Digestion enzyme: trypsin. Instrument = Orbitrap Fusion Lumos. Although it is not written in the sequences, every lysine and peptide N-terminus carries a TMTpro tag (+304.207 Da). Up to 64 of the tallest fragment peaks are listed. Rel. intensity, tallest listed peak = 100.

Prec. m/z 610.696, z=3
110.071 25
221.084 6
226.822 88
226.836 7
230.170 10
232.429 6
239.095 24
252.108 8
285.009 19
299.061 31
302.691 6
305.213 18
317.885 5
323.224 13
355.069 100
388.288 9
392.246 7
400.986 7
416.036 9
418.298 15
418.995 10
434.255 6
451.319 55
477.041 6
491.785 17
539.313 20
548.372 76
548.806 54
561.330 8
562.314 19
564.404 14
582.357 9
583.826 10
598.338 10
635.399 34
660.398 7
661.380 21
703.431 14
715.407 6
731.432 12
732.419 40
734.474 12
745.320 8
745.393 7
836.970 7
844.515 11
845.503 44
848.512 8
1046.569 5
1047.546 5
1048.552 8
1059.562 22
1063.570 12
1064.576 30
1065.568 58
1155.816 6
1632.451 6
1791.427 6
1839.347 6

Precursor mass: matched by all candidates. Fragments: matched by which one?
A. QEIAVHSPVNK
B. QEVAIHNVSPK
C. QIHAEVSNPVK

B = QEVAIHNVSPK.

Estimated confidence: 0.99
Peak identities:
451.319: y1
548.372: y2
635.399: y3
734.474: y4
848.512: y5
562.314: b2
661.380: b3
732.419: b4
845.503: b5
491.785: b6^2
548.806: b7^2
598.338: b8^2
110.071: imm. H
305.213: intact tag